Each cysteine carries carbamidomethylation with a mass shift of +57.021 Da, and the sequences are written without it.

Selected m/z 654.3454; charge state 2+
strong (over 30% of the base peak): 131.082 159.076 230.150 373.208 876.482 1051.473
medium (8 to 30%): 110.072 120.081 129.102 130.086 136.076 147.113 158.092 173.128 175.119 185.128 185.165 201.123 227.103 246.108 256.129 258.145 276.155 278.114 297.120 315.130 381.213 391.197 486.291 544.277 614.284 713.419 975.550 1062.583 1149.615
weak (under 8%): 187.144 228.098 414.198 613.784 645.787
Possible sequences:
#1 SASSVYNLLPEK (prob. 99%)
Theoretical neutral mass: 1306.6769 Da
Precursor mass error: -0.5 ppm
Explained intensity: 65%
Bonds covered: 9 of 11
Protein: Alpha-2-macroglobulin (A2M, P01023)
Location: 614-625
Organism: Homo sapiens
Neutral mass: 1306.676 Da
Explained peaks: y1-H2O = 129.10, y1-NH3 = 130.09, a2 = 131.08, immonium Y = 136.08, y1 = 147.11, b2 = 159.08, int. PE = 227.10, b3-H2O = 228.10, b3 = 246.11, y2-H2O = 258.15, y2 = 276.16, int. YN = 278.11, b4-H2O = 315.13, y3 = 373.21, int. YNL = 391.20, b5-H2O = 414.20, y4 = 486.29, y6 = 713.42, y7 = 876.48, y8 = 975.55, y9 = 1062.58, y10 = 1149.62

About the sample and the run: Biological source: Homo sapiens. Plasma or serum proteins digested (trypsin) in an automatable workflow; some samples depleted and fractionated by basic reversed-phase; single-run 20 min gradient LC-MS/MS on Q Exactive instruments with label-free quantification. Conditions of this sample: extract: depleted plasma, basic reversed-phase peptide fraction; fraction: 1. Ions fragmented via HCD.